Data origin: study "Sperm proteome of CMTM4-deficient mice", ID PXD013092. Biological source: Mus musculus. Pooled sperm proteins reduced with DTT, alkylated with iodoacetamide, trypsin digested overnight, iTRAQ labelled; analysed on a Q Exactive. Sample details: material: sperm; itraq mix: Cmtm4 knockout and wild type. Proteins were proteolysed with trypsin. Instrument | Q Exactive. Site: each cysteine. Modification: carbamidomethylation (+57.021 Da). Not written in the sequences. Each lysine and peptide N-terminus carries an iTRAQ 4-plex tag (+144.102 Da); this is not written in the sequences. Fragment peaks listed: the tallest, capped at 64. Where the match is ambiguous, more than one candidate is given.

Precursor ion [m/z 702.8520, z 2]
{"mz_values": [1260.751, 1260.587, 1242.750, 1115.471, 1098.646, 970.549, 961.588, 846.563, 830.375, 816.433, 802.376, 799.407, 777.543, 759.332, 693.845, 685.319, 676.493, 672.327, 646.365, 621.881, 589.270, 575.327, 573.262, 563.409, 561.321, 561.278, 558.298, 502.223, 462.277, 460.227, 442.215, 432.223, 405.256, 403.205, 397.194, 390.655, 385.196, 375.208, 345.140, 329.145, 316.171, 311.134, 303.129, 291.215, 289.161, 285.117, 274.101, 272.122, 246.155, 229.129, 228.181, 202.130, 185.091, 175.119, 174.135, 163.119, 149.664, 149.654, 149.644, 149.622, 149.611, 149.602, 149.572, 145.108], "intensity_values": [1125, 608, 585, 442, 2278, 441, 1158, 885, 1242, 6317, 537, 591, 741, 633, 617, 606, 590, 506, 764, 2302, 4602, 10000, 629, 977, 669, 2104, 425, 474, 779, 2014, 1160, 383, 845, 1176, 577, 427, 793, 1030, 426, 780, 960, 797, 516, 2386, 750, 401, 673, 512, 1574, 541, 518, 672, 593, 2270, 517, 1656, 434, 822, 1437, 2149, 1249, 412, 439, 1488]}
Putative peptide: GNSGEP(+15.99)GAP(+15.99)GNK (75%) / another sequence or form (25%)
Observed mass: 1403.689 Da
Labelled peaks: [(145.108, "tag ion"), (174.135, "a1+"), (185.091, "int(AP(+15.99))"), (202.130, "b1+"), (274.101, "int(SGE)"), (285.117, "int(P(+15.99)GN)"), (291.215, "y1+"), (316.171, "b2+"), (375.208, "a3+"), (385.196, "b3-H2O+"), (403.205, "b3+"), (405.256, "y2+"), (442.215, "b4-H2O+"), (460.227, "b4+"), (462.277, "y3+"), (558.298, "y4-NH3+"), (561.278, "a5+"), (575.327, "y4+"), (589.270, "b5+"), (646.365, "y5+"), (693.845, "p-H2O++"), (759.332, "b7+"), (799.407, "y7-NH3+"), (802.376, "a8+"), (816.433, "y7+"), (830.375, "b8+")]